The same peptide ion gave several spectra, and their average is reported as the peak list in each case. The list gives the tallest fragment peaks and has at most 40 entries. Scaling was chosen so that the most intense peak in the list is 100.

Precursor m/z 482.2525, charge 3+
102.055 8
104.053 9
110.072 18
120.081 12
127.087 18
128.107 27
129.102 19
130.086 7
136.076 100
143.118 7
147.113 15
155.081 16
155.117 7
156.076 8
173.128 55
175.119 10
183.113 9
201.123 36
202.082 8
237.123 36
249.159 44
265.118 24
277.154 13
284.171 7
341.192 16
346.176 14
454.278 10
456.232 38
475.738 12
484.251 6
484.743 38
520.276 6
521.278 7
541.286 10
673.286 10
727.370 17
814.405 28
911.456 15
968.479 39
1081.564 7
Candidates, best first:
  VTYLGPSGSQ[+0.9840]IGHK | 0.70
  VTYIGPSGSQ[+0.9840]IGHK | 0.30
What each peak is under the best match: 110.072 (imm. H) | 127.087 (int. GP-CO) | 129.102 (y1-H2O) | 130.086 (y1-NH3) | 136.076 (imm. Y) | 147.113 (y1) | 155.081 (int. GP) | 173.128 (a2) | 183.113 (b2-H2O) | 201.123 (b2) | 237.123 (int. TY-CO) | 249.159 (int. YL-CO) | 265.118 (int. TY) | 277.154 (int. YL) | 284.171 (y2) | 341.192 (y3) | 346.176 (b3-H2O) | 454.278 (y4) | 456.232 (y9 2+) | 475.738 (y10-H2O 2+) | 484.743 (y10 2+) | 541.286 (y11 2+) | 727.370 (y7) | 814.405 (y8) | 911.456 (y9) | 968.479 (y10) | 1081.564 (y11)

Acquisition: Material from Escherichia coli was analysed. Fragmentation type: HCD.